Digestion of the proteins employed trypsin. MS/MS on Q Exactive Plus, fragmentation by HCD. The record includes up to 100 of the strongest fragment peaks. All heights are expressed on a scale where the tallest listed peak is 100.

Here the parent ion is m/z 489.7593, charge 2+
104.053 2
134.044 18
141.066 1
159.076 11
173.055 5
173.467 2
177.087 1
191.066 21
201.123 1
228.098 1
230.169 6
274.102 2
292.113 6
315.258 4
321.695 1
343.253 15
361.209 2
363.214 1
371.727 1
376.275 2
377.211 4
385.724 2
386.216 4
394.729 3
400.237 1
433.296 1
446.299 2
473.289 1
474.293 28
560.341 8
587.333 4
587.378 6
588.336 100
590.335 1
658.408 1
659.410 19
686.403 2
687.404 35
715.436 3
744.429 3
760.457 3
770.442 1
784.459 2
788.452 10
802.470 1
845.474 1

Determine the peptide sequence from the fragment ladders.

The precursor at m/z 489.7593, charge 2+, has a neutral mass of 977.504 Da.

y ladder (C-terminus first), start = water + proton (19.018):
y1 134.044: +115.026 = D
y2 191.066: +57.022 = G
y3 292.113: +101.047 = T
Last y ion to MH+: 686.40 = an unresolved gap

The b-ion series, read from the N-terminus, with a start of 1.007 (one proton):
b1 343.253: +342.246 = L/I with the terminal +229.16
b2 474.293: +131.040 = M
b3 588.336: +114.043 = N
b4 687.404: +99.068 = V
b5 788.452: +101.048 = T
b6 845.474: +57.022 = G
The last b ion falls 115.03 short of MH+ minus water, which corresponds to D

So the match is [+229.1629]-IMNVTGD, and its mass works out to 977.505 Da. Telling L from I takes more than these masses.

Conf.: high, 99%
What each peak is: imm. M at 104.053 | y(1) at 134.044 | int(TG-18) at 141.066 | int(TG) at 159.076 | y(2)-18 at 173.055 | y(2) at 191.066 | int(VT) at 201.123 | whole tag at 230.169 | y(3)-18 at 274.102 | y(3) at 292.113 | a(1) at 315.258 | b(1) at 343.253 | a(2) at 446.299 | b(2) at 474.293 | a(3) at 560.341 | b(3) at 588.336 | a(4) at 659.410 | b(4) at 687.404 | a(5) at 760.457 | b(5)-18 at 770.442 | b(5) at 788.452 | b(6) at 845.474